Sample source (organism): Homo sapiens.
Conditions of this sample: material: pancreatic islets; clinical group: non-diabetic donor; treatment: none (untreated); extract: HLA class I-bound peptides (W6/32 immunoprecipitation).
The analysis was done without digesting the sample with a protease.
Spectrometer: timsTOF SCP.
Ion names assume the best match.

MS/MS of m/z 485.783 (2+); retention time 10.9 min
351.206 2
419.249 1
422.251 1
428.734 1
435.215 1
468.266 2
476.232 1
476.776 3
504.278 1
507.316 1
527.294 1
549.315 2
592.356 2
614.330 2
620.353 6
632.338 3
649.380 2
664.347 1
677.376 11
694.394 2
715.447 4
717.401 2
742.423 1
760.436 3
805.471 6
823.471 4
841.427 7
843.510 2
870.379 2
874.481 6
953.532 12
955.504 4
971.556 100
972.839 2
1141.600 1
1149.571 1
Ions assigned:
mz,ion
717.401,y7
549.315,b5
620.353,b6 +A
677.376,b7 +G
805.471,b8 +K
592.356,a6
649.380,a7
476.776,prec-18(2+)
Leading candidate: RPPPTAGKF
Conf.: 99%
PTMs: none | Chemical formula: C45H71N13O11 | Share of listed intensity explained: 16% | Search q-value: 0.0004 | From protein: Pyridine nucleotide-disulfide oxidoreductase domain-containing protein 1 (PYROXD1, Q8WU10) | Species: Homo sapiens | Precursor neutral mass: 969.551 Da | Order taken from the database: R1-P2, P3-T5